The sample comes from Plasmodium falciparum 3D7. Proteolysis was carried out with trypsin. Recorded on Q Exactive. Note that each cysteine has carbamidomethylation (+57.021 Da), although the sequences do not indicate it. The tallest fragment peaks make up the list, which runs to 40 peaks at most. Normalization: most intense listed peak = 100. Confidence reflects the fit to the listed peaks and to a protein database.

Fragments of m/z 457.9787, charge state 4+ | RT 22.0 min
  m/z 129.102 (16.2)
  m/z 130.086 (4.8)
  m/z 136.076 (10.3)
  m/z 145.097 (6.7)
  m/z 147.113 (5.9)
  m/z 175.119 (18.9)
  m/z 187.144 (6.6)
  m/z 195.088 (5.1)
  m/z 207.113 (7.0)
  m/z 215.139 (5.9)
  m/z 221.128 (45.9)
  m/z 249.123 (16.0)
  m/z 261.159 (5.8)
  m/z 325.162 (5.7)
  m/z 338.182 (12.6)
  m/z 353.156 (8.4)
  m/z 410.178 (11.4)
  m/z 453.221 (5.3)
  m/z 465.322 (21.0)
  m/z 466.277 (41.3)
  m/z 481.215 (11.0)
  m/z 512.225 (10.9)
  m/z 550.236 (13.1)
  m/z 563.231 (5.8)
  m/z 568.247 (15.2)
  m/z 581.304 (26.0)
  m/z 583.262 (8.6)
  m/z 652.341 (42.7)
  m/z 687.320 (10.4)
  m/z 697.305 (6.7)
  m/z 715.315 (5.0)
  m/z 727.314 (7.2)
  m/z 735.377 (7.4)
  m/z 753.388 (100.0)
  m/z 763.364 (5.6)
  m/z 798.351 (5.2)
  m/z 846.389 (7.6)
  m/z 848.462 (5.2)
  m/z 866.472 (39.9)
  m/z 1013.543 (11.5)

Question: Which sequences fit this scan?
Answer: AGSHGASFTFLTADKYR
Probability correct: 0.99
Lower-ranked matches: none in contention

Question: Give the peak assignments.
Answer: imm(Y) (136.076), y1 (175.119), internal LT-CO (187.144), internal HG (195.088), internal LT (215.139), internal FT-CO (221.128), internal FT (249.123), internal FL (261.159), a4 (325.162), y2 (338.182), b4 (353.156), b5 (410.178), a6 (453.221), y3 (466.277), b6 (481.215), b7-H2O (550.236), b7 (568.247), y4 (581.304), y5 (652.341), a8 (687.320), b8-H2O (697.305), b8 (715.315), y6-H2O (735.377), y6 (753.388), b9-H2O (798.351), y7-H2O (848.462), y7 (866.472), y8 (1013.543)

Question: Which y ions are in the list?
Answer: y1, y2, y3, y4, y5, y6, y7 and y8.

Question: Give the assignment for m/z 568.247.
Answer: The peak at m/z 568.247 is b7: the first 7 residues (AGSHGAS), charge 1+.

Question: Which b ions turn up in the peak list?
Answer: b4, b5, b6, b7 and b8.

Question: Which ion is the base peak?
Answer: The peak at m/z 753.388 is y6: the last 6 residues (TADKYR), charge 1+.